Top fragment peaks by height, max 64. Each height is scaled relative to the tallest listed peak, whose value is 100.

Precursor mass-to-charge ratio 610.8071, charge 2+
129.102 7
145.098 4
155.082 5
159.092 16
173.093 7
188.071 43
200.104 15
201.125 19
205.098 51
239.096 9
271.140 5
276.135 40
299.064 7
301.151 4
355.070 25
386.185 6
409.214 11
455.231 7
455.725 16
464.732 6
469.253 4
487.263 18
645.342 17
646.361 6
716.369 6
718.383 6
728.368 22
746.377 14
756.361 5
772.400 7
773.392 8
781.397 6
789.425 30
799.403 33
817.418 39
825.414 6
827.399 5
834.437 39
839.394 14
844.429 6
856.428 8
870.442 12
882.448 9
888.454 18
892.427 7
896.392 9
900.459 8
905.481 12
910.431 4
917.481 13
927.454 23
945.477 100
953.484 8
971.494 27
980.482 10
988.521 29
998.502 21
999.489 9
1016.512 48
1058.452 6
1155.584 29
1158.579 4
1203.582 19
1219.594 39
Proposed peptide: RSKDSATAQAW
Match confidence: 99%
Alternative assignments: none
Modified residues: none | Monoisotopic mass: 1219.5945 Da | Error: +4.2 ppm | Explained intensity: 52% | Bonds covered: 5 of 10 | Precursor neutral mass: 1219.600 Da | Residues the ladder does not order: R1-D4, S5-T7
Peak labels:
m/z 145.098: int AT-CO
m/z 155.082: int AT-H2O
m/z 159.092: immonium W
m/z 173.093: int AT
m/z 200.104: int AQ
m/z 205.098: y1
m/z 271.140: int AQA
m/z 276.135: y2
m/z 301.151: int TAQ
m/z 386.185: y3-H2O
m/z 409.214: b8²⁺
m/z 464.732: b9-NH3²⁺
m/z 469.253: b4-H2O
m/z 487.263: b4
m/z 718.383: a7
m/z 728.368: b7-H2O
m/z 746.377: b7
m/z 789.425: a8
m/z 799.403: b8-H2O
m/z 817.418: b8
m/z 917.481: a9
m/z 945.477: b9
m/z 988.521: a10
m/z 998.502: b10-H2O
m/z 999.489: b10-NH3
m/z 1016.512: b10

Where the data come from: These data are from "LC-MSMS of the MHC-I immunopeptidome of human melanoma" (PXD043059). The sample comes from Homo sapiens. Sample details: extract: MHC class I immunoprecipitated peptides. Measurement was carried out with no protease digestion. The instrument used was orbitrap.